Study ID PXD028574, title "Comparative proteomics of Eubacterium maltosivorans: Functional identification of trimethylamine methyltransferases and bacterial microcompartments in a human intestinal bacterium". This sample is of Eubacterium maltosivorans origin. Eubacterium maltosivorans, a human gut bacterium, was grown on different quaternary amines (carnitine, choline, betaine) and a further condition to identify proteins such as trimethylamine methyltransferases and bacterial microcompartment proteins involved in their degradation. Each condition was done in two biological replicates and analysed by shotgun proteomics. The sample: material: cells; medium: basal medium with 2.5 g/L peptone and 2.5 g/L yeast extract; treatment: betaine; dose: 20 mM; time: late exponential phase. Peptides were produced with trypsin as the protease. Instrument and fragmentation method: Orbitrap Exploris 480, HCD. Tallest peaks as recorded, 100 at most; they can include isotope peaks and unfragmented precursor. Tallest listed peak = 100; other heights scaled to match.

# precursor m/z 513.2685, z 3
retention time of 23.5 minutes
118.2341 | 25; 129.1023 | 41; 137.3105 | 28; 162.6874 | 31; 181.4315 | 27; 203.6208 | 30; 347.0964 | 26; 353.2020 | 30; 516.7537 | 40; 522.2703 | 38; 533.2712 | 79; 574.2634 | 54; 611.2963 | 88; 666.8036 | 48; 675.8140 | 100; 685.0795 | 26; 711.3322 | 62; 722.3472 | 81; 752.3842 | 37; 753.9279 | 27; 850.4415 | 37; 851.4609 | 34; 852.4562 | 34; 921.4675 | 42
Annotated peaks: y_6 752.38 | y_7 851.46 | b_5 574.26 | y_1-H2O 129.10
What it could be:
1. KEMQGIVLEAYEK (90%)
Precursor mass error: -1.4 ppm; Protein: Putative septation protein SpoVG (spoVG, A0A4P9C7Q3); Protein's organism: Eubacterium maltosivorans; Neutral mass: 1536.784 Da
Looks chimeric with: KFDAAVAEGDQAKAEEAFR [z=4] - y_4 522.27 | b_5 533.27 | y_6 722.35 | y_7 850.44